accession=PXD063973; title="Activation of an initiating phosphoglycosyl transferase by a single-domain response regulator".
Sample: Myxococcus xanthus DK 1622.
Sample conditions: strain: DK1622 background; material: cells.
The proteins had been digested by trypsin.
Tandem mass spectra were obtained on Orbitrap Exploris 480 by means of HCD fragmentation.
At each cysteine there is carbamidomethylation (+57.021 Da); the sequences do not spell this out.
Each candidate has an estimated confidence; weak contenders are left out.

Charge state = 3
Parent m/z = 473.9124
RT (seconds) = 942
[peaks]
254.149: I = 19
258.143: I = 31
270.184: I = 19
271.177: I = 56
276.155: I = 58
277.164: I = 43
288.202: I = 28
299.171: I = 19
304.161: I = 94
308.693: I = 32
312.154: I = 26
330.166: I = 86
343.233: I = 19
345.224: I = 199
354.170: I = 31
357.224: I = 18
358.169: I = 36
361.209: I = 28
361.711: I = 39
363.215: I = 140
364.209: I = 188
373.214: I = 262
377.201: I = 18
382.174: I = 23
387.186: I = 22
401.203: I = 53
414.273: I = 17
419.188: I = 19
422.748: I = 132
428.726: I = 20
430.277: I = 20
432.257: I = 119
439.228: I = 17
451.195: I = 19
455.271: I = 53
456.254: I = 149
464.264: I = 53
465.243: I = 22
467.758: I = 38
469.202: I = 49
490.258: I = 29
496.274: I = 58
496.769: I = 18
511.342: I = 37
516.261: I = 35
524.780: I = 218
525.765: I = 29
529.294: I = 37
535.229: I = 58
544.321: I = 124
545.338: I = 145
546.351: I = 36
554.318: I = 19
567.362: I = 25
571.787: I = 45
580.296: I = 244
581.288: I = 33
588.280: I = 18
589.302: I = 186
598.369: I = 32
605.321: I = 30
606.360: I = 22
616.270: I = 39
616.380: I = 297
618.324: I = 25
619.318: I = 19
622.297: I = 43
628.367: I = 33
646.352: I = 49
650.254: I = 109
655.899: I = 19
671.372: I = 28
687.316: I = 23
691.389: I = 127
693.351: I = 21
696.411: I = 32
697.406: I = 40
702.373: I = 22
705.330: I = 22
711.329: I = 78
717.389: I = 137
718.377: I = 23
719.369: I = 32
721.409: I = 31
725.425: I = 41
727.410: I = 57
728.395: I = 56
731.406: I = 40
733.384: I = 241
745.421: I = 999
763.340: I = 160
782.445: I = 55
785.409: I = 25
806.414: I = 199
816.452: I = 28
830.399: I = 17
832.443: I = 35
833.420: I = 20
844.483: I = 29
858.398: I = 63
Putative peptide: EIEGGKDFAQVAR (almost certain, 99%)
Monoisotopic mass: 1418.7154 Da; Precursor error: -0.0 ppm; Source protein: Periplasmic chaperone PpiD (MXAN_2644, Q1D910); Residues whose order the peaks leave open: E1-I2, A9-Q10, V11-R13
Peaks accounted for: 345.22 [y3+], 544.32 [y5+], 691.39 [y6+], 806.41 [y7+], 467.76 [y8++], 496.27 [y9++], 524.78 [y10++], 589.30 [y11++], 455.27 [y4-H2O+], 456.25 [y4-NH3+], 580.30 [y11-H2O++], 354.17 [b3-H2O+], 711.33 [b7-H2O+], 858.40 [b8-H2O+], 299.17 [internal AQV], 358.17 [internal GGKD]